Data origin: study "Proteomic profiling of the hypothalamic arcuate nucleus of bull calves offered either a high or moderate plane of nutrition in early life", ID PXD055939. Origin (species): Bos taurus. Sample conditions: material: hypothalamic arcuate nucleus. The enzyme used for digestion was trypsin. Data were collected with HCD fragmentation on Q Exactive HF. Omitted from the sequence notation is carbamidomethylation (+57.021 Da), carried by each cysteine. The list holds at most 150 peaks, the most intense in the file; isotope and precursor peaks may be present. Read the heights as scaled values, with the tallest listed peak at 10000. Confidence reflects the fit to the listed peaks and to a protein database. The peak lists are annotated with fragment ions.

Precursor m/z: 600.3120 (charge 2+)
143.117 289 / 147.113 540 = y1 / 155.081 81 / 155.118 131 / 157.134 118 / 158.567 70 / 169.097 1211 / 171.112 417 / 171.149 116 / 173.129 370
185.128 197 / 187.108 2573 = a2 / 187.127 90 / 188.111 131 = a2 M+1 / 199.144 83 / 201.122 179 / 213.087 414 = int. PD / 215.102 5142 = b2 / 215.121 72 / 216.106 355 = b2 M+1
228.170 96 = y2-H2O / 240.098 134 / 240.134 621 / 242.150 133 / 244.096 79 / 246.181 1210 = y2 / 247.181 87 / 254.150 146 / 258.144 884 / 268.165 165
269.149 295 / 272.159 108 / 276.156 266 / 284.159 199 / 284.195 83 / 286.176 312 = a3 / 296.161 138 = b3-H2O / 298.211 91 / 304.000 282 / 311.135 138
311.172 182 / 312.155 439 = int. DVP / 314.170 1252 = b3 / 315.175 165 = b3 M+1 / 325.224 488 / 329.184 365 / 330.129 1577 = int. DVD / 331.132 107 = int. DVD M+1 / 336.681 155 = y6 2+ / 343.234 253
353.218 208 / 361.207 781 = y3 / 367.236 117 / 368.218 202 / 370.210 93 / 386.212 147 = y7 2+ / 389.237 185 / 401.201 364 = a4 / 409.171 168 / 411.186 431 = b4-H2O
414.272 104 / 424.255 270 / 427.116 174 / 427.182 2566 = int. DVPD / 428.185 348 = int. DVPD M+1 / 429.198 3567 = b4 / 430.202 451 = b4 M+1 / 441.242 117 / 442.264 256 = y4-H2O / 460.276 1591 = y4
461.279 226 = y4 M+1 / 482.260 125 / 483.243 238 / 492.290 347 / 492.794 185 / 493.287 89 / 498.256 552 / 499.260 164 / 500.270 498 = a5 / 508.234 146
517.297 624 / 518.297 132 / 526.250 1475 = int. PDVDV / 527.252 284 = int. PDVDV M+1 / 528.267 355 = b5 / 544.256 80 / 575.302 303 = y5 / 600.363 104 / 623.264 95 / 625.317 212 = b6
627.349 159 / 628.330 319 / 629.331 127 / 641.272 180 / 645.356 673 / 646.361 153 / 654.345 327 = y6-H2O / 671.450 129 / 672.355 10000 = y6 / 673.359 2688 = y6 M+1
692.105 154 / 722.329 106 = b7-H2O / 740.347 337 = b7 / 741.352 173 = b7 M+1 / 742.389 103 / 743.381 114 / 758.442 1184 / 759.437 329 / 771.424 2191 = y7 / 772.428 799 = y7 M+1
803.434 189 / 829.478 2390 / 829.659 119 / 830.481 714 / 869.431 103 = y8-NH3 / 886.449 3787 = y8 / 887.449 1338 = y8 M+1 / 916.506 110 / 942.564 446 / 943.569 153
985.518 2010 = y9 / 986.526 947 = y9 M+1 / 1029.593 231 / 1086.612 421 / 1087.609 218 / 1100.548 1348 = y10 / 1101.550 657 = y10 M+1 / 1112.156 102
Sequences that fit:
1. VDVDVPDVDVK	high
Mods: none | Theoretical neutral mass: 1198.6081 Da | Error: +1.1 ppm | Explained intensity: 72% | Cleavages seen: 10 of 10 | Neutral mass: 1198.609 Da | Order not fixed by the main ion series: none